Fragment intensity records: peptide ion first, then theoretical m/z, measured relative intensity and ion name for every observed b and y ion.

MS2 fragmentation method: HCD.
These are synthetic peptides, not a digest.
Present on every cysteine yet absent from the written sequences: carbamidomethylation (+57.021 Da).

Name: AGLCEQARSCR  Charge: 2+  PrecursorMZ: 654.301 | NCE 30
175.119 [915] "y1"
242.150 [330] "b3"
335.150 [168] "y2"
389.193 [1000] "y6(2+)"
402.181 [143] "b4"
422.182 [543] "y3"
533.729 [228] "y8(2+)"
590.271 [214] "y9(2+)"
618.782 [207] "y10(2+)"
659.282 [147] "b6"
886.420 [375] "b8"
973.452 [133] "b9"
1133.483 [597] "b10"

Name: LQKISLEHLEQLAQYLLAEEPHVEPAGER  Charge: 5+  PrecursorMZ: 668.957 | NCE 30
175.119 [22] "y1"
242.150 [79] "b2"
265.140 [7] "y5(2+)"
361.183 [10] "y3"
370.245 [12] "b3"
432.220 [4] "y4"
440.582 [30] "b11(3+)"
447.725 [61] "y8(2+)"
478.277 [14] "b12(3+)"
478.572 [30] "y13(3+)"
483.329 [20] "b4"
496.251 [392] "y9(2+)"
501.956 [68] "b13(3+)"
516.267 [9] "y14(3+)"
529.273 [117] "y5"
531.819 [5] "b9(2+)"
544.642 [38] "b14(3+)"
560.773 [64] "y10(2+)"
570.621 [6] "y15(3+)"
596.340 [36] "b10(2+)"
598.996 [68] "b15(3+)"
613.307 [5] "y16(3+)"
625.294 [192] "y11(2+)"
636.691 [5] "b16(3+)"
658.315 [123] "y6"
660.370 [294] "b11(2+)"
660.813 [743] "y12(2+)"
716.912 [294] "b12(2+)"
717.355 [1000] "y13(2+)"
752.430 [340] "b13(2+)"
757.384 [64] "y7"
773.897 [250] "y14(2+)"
812.488 [12] "b7"
816.459 [593] "b14(2+)"
855.428 [149] "y15(2+)"
894.443 [20] "y8"
897.991 [274] "b15(2+)"
919.458 [26] "y16(2+)"
954.533 [49] "b16(2+)"
991.496 [124] "y9"
1062.631 [7] "b9"
1120.538 [11] "y10"
1191.673 [15] "b10"
1249.581 [9] "y11"
1503.853 [8] "b13"

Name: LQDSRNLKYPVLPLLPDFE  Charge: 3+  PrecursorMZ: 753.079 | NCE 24
148.060 [79] "y1"
242.150 [20] "b2"
295.129 [152] "y2"
357.177 [6] "b3"
410.156 [13] "y3"
444.209 [2] "b4"
478.270 [10] "b8(2+)"
507.209 [613] "y4"
559.801 [22] "b9(2+)"
600.310 [5] "b5"
608.328 [5] "b10(2+)"
620.293 [46] "y5"
657.862 [26] "b11(2+)"
714.404 [188] "b12(2+)"
715.900 [9] "y12(2+)"
762.930 [15] "b13(2+)"
819.472 [249] "b14(2+)"
827.437 [33] "b7"
830.429 [68] "y7"
876.014 [1000] "b15(2+)"
943.513 [11] "y8"
955.532 [10] "b8"
982.054 [308] "b17(2+)"
1008.544 [17] "y17(2+)"
1042.582 [4] "y9"
1055.588 [86] "b18(2+)"
1118.595 [28] "b9"
1139.635 [4] "y10"
1215.648 [2] "b10"
1302.698 [5] "y11"
1314.716 [8] "b11"
1427.801 [16] "b12"